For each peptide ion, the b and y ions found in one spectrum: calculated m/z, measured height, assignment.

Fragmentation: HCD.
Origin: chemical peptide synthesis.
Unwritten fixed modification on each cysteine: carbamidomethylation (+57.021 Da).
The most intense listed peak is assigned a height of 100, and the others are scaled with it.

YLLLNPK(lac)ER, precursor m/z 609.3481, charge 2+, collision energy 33
175.119 9 y1
277.155 75 b2
301.169 3 y4^2
304.162 2 y2
358.190 2 y5^2
390.239 21 b3
414.732 1 y6^2
471.274 1 y7^2
503.323 1 b4
504.278 4 y3
601.330 75 y4
715.373 77 y5
828.457 79 y6
941.541 100 y7
1054.625 9 y8

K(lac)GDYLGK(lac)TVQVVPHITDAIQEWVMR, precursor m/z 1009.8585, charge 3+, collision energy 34
175.119 22 y1
258.145 27 b2
373.172 73 b3
536.235 15 b4
591.307 9 y4
649.319 11 b5
706.341 4 b6
749.877 13 y12^2
798.404 23 y13^2
848.408 6 y6
906.457 4 b7
961.492 9 y7
961.501 9 y16^2
1032.530 31 y8
1061.559 7 y18^2
1147.556 12 y9
1190.128 19 y20^2
1234.631 7 b10
1246.670 10 y21^2
1248.604 41 y10
1333.700 5 b11
1361.688 30 y11
1361.708 30 b23^2
1498.747 5 y12
1595.800 100 y13
1694.868 15 y14
1793.937 6 y15

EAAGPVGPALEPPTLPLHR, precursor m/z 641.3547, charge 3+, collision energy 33
175.119 17 y1
201.087 8 b2
261.661 6 y4^2
272.124 2 b3
312.178 2 y2
329.146 2 b4
417.253 20 y7^2
425.262 1 y3
465.780 78 y8^2
522.315 32 y4
525.267 4 b6
582.288 7 b7
635.399 8 y5
670.888 4 y12^2
699.399 3 y13^2
736.446 10 y6
750.378 8 b9
797.459 3 y15^2
833.499 40 y7
861.489 2 y17^2
863.462 4 b10
930.552 100 y8
992.505 5 b11
1059.595 11 y9
1172.679 5 y10
1243.716 2 y11
1340.769 2 y12
1397.790 2 y13

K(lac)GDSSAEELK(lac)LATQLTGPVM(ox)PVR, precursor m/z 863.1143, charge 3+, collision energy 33
175.119 39 y1
258.145 22 b2
274.122 7 b5^2
274.187 3 y2
357.702 14 y6^2
371.240 46 y3
373.172 18 b3
386.213 8 y7^2
436.737 6 y8^2
460.204 10 b4
518.276 19 y4
595.283 46 b10^2
617.344 5 y5
618.273 8 b6
651.825 10 b11^2
687.343 5 b12^2
714.397 52 y6
737.867 4 b13^2
747.316 16 b7
771.418 78 y7
858.439 4 b15^2
872.466 100 y8
876.358 12 b8
985.535 46 y17^2
985.550 46 y9
989.442 47 b9
1113.609 15 y10
1189.558 46 b10
1214.656 23 y11
1285.693 13 y12
1302.642 15 b11
1373.679 7 b12
1398.777 5 y13

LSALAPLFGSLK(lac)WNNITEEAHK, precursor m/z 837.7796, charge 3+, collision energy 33
147.113 58 y1
201.123 48 b2
272.160 87 b3
284.172 21 y2
355.209 28 y3
385.245 18 b4
456.282 21 b5
484.251 30 y4
613.294 23 y5
714.342 70 y6
941.469 34 y8
1028.529 60 y17^2
1055.512 96 y9
1241.591 100 y10
1441.707 55 y11
1845.913 25 y15